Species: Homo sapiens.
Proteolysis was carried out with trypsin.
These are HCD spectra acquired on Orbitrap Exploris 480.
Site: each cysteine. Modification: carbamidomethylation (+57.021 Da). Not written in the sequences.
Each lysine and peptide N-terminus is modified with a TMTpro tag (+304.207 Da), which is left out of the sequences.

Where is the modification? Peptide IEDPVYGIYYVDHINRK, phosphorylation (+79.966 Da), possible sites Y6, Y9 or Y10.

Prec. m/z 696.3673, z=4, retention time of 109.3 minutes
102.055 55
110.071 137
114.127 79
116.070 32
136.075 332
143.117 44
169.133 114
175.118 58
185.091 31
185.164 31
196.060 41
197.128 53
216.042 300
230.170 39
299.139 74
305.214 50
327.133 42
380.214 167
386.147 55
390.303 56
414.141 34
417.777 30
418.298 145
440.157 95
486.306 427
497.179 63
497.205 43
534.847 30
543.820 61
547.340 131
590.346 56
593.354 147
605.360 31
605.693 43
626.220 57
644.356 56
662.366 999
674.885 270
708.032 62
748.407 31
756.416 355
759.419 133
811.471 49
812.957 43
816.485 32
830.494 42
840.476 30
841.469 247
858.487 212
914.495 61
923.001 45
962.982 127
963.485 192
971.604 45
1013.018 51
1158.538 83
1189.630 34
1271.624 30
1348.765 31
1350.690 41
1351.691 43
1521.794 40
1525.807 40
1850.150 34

The fragment evidence, y9++ at 756.416, y11++ at 841.469 and b7 at 1158.538, agrees with Y6 but not with Y9. The observation of y8++ at 674.885, y9++ at 756.416 and y11++ at 841.469 is consistent with Y6 and inconsistent with Y10. Site = Y6; peptide = IEDPVY[+79.9663]GIYYVDHINRK.

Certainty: 99%
Peak identities: 102.055 -> immonium E, 110.071 -> immonium H, 136.075 -> immonium Y, 169.133 -> int PV-CO, 197.128 -> int PV, 216.042 -> immonium Y(ph), 299.139 -> int YY-CO, 305.214 -> tag ion, 327.133 -> int YY, 390.303 -> a1, 414.141 -> int Y[+79.9663]GI, 417.777 -> y4++, 418.298 -> b1, 440.157 -> int PVY[+79.9663], 486.306 -> y5++, 497.179 -> int PVY[+79.9663]G, 543.820 -> y6++, 547.340 -> b2, 593.354 -> y7++, 644.356 -> b3-H2O, 662.366 -> b3, 674.885 -> y8++, 756.416 -> y9++, 759.419 -> b4, 812.957 -> y10++, 830.494 -> a5, 840.476 -> b5-H2O, 841.469 -> y11++, 858.487 -> b5, 962.982 -> y12++, 963.485 -> y12++ iso1, 971.604 -> y5, 1158.538 -> b7, 1271.624 -> b8, 1348.765 -> y8